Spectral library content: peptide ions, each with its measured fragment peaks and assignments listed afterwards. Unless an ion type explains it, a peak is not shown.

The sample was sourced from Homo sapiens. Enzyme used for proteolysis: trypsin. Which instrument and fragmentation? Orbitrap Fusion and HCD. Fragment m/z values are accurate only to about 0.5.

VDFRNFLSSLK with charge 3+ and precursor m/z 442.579
780.43 = 79 b6 13C / 779.45 = 146 b6 /
632.36 = 121 b5 / 614.13 = 1000 y10++ /
556.36 = 526 y9++ / 547.47 = 268 y5 /
435.36 = 140 y4 13C / 434.37 = 457 y4 /
347.34 = 149 y3 / 260.30 = 233 y2 /
215.18 = 129 b2 / 187.21 = 171 a2 /
147.20 = 519 y1 / 129.26 = 349 y1-H2O /
120.28 = 173 immonium F
Confidence: very high, 99%

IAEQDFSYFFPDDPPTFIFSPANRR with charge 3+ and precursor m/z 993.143
1403.85 = 35 y12 13C / 1402.83 = 34 y12 /
1268.89 = 40 y21++ / 1093.97 = 28 y18++ /
939.24 = 66 y16++ / 885.61 = 33 b15++ /
865.75 = 101 y15++ / 759.68 = 45 y13++ /
702.20 = 1000 y12++ / 185.08 = 30 b2 /
175.20 = 28 y1 / 136.14 = 20 immonium Y /
120.23 = 31 immonium F
Confidence: very high, 99%

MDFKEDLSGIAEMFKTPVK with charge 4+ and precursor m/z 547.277
1220.75 = 39 y11 / 1207.60 = 47 b11 /
1051.55 = 337 y9 13C / 1050.56 = 666 y9 /
1032.61 = 86 y9-H2O / 1023.54 = 125 b9 /
1005.52 = 124 b9-H2O / 980.56 = 212 y8 13C /
979.53 = 437 y8 / 961.57 = 85 y8-H2O or y17-H2O++ /
922.80 = 81 b16++ / 879.53 = 310 b7 /
851.57 = 332 y7 13C / 850.56 = 618 y7 /
833.26 = 535 y15++ / 768.61 = 255 y14++ /
766.31 = 517 b6 / 720.40 = 387 y6 13C /
719.46 = 646 y6 / 686.01 = 690 y18+++ /
654.58 = 791 y12++ / 647.72 = 483 b17+++ or y17+++ /
611.10 = 751 y11++ / 572.42 = 380 y5 /
525.96 = 1000 y9++ / 490.43 = 226 y8++ /
444.31 = 411 y4 / 383.79 = 141 b6++ /
343.25 = 545 y3 / 247.07 = 284 b2 /
219.09 = 250 a2 / 147.11 = 486 y1 /
129.10 = 796 y1-H2O
Confidence: very high, 99%